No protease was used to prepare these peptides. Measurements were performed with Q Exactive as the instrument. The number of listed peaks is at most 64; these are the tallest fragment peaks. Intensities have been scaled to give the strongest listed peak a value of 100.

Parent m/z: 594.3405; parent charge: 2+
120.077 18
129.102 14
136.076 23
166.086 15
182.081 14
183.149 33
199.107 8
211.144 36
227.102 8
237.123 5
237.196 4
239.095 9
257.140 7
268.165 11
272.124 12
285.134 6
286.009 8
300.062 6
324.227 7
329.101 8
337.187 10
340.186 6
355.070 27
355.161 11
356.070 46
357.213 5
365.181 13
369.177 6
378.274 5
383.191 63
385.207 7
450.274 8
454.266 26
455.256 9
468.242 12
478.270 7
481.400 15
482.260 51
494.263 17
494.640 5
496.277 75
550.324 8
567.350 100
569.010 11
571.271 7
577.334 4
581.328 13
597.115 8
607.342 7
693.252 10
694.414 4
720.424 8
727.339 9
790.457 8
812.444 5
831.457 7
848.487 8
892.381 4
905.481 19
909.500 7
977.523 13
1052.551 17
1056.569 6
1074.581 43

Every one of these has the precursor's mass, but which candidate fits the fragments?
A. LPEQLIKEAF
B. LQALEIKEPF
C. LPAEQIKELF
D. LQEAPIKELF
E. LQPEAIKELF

LPEQLIKEAF, listed as A. Ion types: b and y; matched: 13 for A, 2 for B, 6 for C, 4 for D and 6 for E.

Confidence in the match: secure
Ion assignments: 166.086 y1 | 183.149 a2 | 211.144 b2 | 237.123 y2 | 340.186 b3 | 355.161 internal-PEQ | 468.242 b4 | 494.263 y4 | 581.328 b5 | 607.342 y5 | 694.414 b6 | 720.424 y6 | 831.457 y7-NH3 | 848.487 y7 | 977.523 y8 | 1056.569 y9-H2O | 1074.581 y9